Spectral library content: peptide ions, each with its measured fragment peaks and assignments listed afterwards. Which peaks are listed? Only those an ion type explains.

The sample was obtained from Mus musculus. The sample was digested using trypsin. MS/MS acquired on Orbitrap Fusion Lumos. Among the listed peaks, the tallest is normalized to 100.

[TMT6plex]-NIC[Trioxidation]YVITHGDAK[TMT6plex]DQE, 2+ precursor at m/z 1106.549
230.17: 64.2 (whole tag); 316.22: 9.4 (a1)
344.21: 79.6 (b1); 429.30: 44.4 (a2)
457.30: 100.0 (b2); 544.33: 7.7 (int DAK[TMT6plex])
608.29: 56.3 (b3); 743.36: 10.2 (a4)
748.40: 15.1 (y4); 771.35: 30.4 (b4)
819.44: 43.7 (y5); 870.42: 7.6 (b5)
934.47: 10.9 (y6); 991.49: 45.5 (y7)
1128.55: 29.3 (y8); 1229.60: 35.8 (y9)
1342.68: 18.7 (y10); 1343.68: 28.3 (y10 iso1)
1441.75: 13.5 (y11); 1442.75: 21.0 (y11 iso1)
Confidence in the match: high

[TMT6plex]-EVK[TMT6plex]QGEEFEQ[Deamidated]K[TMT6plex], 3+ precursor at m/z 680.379
230.17: 100.0 (whole tag); 359.21: 17.7 (b1)
376.28: 34.0 (y1); 408.27: 8.5 (b3^2)
458.28: 7.9 (b2); 472.30: 10.3 (b4^2)
500.81: 10.1 (b5^2); 505.32: 18.9 (y2)
565.33: 32.9 (b6^2); 629.86: 35.2 (b7^2)
634.36: 14.5 (y3); 674.38: 26.3 (p-H2O^3)
703.39: 12.5 (b8^2); 767.91: 20.7 (b9^2)
781.43: 20.4 (y4); 791.43: 10.3 (y9^2)
832.43: 18.1 (b10^2); 840.96: 16.6 (y10^2)
910.47: 15.0 (y5); 1039.51: 5.5 (y6)
1096.53: 17.0 (y7); 1224.59: 6.2 (y8)
Confidence in the match: very high